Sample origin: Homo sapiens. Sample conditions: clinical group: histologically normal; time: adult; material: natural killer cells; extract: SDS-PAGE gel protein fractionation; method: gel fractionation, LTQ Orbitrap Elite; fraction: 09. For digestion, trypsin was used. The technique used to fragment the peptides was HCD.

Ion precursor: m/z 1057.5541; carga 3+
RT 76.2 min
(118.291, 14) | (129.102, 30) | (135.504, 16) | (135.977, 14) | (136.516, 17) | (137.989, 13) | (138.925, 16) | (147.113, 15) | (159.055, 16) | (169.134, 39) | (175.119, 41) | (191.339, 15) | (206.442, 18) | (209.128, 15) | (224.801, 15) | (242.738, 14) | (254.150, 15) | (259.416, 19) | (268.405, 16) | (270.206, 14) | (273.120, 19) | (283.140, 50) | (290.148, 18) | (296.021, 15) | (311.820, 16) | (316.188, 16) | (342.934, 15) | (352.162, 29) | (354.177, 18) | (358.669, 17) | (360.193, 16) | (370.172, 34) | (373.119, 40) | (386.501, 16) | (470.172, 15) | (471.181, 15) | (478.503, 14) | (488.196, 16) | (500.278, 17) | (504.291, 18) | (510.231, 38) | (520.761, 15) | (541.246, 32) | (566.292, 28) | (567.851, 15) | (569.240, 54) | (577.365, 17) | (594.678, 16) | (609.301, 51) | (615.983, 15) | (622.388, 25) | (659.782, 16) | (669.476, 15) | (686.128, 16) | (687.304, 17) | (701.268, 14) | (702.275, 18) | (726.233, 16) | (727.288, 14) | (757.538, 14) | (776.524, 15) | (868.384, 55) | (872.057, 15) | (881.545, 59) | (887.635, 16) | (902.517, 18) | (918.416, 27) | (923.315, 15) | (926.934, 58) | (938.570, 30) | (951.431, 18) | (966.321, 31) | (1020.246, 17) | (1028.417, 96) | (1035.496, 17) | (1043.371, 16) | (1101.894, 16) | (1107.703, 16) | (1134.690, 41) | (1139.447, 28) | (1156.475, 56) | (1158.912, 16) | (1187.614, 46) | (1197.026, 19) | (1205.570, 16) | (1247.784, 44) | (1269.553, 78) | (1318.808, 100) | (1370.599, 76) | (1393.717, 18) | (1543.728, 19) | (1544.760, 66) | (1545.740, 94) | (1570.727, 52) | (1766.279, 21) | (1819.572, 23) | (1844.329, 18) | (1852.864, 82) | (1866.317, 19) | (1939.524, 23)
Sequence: unassigned
Measured neutral mass: 3169.640 Da